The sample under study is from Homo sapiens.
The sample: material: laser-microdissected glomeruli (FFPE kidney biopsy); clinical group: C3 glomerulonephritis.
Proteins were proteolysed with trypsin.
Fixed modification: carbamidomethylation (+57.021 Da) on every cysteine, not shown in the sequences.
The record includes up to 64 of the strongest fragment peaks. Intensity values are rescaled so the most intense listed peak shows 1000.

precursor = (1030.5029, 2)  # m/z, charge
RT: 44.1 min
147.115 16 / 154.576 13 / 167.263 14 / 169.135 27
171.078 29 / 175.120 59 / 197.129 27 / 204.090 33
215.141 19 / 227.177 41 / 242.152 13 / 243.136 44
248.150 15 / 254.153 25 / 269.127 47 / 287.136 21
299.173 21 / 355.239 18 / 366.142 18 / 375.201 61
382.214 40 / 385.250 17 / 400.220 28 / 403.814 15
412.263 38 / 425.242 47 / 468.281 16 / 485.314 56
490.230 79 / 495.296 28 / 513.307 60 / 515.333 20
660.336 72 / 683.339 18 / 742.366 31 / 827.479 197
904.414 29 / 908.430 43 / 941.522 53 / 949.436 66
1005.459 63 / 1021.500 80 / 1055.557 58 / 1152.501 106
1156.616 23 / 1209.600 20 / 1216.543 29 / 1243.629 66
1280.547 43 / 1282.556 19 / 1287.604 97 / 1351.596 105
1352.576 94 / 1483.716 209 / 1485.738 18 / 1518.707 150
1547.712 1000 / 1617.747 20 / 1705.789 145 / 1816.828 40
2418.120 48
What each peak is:
m/z 1547.712: y14
m/z 1483.716: y14-CH4SO
m/z 1705.789: y16
m/z 1152.501: y10
m/z 1351.596: y12
m/z 1021.500: parent-H2O(2+)
m/z 490.230: y4
m/z 660.336: y6
m/z 1005.459: y9
m/z 375.201: y3
m/z 513.307: b5
m/z 175.120: y1
m/z 1055.557: b10
m/z 485.314: a5
m/z 908.430: y17-H2O(2+)
m/z 1280.547: y11
m/z 227.177: b2
m/z 1816.828: y17-NH3
m/z 412.263: b4
m/z 904.414: y8
m/z 495.296: b5-H2O
m/z 400.220: internal LQGT
m/z 197.129: internal PV
m/z 169.135: internal PV-CO
m/z 1156.616: b11
m/z 287.136: y2-NH3
m/z 299.173: internal LQG
m/z 355.239: b3
m/z 242.152: internal LQ
Interpretation: LLQGTPVAQM(+15.99)TEDAVDAER (confidence 99%)
Modified residues: oxidation on M10; Precursor mass error: +1.0 ppm; Explained intensity: 66%; Backbone bonds with an ion: 13 of 18; Protein match: Complement C3 (C3, P01024); Position in protein: 981-999; Neutral mass: 2058.991 Da; Stretches of unproven order: P6-V7, E12-D13, A14-V15, A17-E18